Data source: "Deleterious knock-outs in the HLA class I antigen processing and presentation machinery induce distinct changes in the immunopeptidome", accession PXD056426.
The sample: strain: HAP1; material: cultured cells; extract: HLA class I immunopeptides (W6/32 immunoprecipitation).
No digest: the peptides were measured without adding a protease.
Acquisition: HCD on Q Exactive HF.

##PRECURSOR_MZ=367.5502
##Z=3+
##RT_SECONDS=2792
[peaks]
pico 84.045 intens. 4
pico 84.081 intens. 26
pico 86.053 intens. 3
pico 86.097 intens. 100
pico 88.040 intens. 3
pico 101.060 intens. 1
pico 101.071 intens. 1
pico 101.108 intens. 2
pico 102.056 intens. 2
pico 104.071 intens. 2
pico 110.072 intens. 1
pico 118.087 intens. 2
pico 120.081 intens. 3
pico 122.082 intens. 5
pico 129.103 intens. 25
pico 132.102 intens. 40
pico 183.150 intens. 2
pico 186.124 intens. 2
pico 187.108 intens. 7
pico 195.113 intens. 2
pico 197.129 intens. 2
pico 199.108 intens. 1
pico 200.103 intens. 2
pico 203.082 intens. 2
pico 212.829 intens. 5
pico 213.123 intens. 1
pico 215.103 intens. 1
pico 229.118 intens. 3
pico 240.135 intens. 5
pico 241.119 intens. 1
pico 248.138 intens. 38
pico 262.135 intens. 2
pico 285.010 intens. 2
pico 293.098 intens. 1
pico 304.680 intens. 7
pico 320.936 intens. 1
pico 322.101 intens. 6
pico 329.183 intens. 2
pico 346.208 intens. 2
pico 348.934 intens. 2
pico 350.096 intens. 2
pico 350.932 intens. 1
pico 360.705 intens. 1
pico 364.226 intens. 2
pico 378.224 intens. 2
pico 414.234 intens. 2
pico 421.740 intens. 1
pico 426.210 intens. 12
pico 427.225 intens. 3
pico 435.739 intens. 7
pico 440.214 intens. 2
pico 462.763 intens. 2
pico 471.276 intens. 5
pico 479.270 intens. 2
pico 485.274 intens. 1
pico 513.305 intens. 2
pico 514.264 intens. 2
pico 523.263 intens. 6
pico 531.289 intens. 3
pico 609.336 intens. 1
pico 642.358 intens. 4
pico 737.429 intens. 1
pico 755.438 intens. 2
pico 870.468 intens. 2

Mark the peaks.
y1 +L at 132.102, b3 +KEA at 329.183, b5 +QG at 514.264, b6 +K at 642.358, b7 +I at 755.438, b7(2+) at 378.224, b8 +D at 870.468, b8(2+) at 435.739, b9(2+) +V at 485.274, b2-H2O at 240.135, b2-NH3 at 241.119, b4-NH3 at 440.214, b7-H2O at 737.429, b8-NH3(2+) at 427.225, a1 at 101.108, internal GK at 186.124, internal DV-CO at 187.108, internal AQ at 200.103, internal DV at 215.103, internal ID at 229.118, internal GKID at 414.234, imm(E-H2O) at 84.045, imm(K-NH3) at 84.081, imm(L/I) at 86.097, imm(D) at 88.040, imm(Q) at 101.071, imm(E) at 102.056

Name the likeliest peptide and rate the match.
KEAQGKIDVL - very high

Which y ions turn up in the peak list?
y1.